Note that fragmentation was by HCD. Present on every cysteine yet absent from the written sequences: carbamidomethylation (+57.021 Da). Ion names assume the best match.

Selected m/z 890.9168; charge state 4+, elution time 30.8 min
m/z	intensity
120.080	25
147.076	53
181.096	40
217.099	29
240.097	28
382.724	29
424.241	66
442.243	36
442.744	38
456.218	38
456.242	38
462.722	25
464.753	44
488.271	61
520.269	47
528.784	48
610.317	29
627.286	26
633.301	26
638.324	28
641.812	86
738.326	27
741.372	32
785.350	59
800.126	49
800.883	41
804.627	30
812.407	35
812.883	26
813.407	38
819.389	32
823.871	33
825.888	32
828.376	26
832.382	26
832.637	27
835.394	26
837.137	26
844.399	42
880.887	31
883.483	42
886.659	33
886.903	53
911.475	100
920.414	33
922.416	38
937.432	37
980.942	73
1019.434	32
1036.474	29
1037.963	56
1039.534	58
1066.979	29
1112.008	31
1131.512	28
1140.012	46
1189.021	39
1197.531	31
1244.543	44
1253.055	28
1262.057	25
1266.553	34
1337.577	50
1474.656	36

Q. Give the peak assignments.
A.
| m/z | ion |
|---|---|
| 120.080 | immonium F |
| 147.076 | y1 |
| 181.096 | b2-CH4SO |
| 217.099 | a2 |
| 456.218 | y4 |
| 456.242 | b8++ |
| 520.269 | b9++ |
| 627.286 | y6 |
| 633.301 | b11-NH3++ |
| 641.812 | b11++ |
| 741.372 | b6 |
| 785.350 | y8 |
| 800.883 | b14++ |
| 812.407 | b7 |
| 823.871 | y16++ |
| 835.394 | b15-H2O++ |
| 844.399 | b15++ |
| 880.887 | y17++ |
| 883.483 | a8 |
| 886.659 | precursor-NH3++++ |
| 886.903 | precursor-NH3++++ iso1 |
| 911.475 | b8 |
| 922.416 | y9 |
| 937.432 | y18++ |
| 980.942 | y19++ |
| 1019.434 | y10-NH3 |
| 1036.474 | y10 |
| 1037.963 | y20++ |
| 1039.534 | b9 |
| 1131.512 | y22-NH3++ |
| 1140.012 | y22++ |
| 1189.021 | y23-NH3++ |
| 1197.531 | y23++ |
| 1253.055 | y24-NH3++ |
| 1266.553 | y12 |
| 1337.577 | y13 |
| 1474.656 | y14 |

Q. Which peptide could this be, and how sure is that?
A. M(ox)PPRKDAVQQDGFNSLNTAHATENHGTGNHTAQ (confident, 99%)

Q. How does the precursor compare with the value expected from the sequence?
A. Error in ppm: +3.8 (calculated m/z 890.9135).

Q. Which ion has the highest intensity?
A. The m/z 911.475 peak is b8, meaning the first 8 residues (MPPRKDAV), charge 1+.

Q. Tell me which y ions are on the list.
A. y1, y4, y6, y8, y9, y10, y12, y13, y14, y16, y17, y18, y19, y20, y22 and y23.

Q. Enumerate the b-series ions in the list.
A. b6, b7, b8, b9, b11, b14 and b15.